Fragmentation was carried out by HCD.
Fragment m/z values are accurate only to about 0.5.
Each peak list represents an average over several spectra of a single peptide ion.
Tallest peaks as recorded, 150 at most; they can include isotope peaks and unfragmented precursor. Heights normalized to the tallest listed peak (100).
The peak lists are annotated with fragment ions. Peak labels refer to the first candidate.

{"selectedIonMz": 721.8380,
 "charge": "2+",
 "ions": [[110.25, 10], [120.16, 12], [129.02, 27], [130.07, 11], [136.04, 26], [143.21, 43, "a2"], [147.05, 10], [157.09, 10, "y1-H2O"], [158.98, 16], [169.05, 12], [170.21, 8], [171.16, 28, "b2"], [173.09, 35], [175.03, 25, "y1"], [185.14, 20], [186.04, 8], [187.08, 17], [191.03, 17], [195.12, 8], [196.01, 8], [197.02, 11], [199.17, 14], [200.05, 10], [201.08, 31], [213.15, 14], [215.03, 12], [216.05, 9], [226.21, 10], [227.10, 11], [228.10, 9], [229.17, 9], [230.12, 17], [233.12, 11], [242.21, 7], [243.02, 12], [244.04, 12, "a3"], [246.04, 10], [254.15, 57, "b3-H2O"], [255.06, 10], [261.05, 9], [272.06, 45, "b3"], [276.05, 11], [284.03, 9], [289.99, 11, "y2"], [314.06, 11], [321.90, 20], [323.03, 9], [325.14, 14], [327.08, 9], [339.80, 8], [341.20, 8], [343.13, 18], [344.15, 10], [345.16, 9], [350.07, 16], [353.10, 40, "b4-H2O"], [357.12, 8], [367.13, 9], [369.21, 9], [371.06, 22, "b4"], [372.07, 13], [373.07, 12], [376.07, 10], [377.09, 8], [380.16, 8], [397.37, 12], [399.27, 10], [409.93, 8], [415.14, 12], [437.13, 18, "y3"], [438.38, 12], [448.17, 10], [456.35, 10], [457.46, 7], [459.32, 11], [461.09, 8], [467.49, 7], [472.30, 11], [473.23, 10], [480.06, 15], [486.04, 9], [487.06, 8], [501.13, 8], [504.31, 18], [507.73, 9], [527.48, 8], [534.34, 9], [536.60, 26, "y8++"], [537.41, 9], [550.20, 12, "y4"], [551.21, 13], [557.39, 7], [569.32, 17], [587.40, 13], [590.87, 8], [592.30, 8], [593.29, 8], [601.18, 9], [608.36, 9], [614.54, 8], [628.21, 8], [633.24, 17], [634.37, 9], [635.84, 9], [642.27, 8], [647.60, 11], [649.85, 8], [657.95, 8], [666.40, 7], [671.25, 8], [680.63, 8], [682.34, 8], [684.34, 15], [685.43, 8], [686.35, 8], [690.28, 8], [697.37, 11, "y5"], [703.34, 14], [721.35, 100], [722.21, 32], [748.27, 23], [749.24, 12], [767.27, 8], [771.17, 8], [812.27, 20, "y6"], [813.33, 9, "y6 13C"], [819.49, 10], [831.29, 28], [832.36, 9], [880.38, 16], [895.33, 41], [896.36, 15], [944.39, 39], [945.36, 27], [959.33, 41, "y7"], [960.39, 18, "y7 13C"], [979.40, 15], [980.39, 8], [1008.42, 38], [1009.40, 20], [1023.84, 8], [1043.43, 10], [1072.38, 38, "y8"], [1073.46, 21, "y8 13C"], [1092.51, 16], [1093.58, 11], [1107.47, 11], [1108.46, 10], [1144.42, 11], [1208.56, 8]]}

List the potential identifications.
GITVLM[Oxidation]DM[Oxidation]LM[Oxidation]DR (confidence 99%)

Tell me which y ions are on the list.
y1, y2, y3, y4, y5, y6, y7 and y8.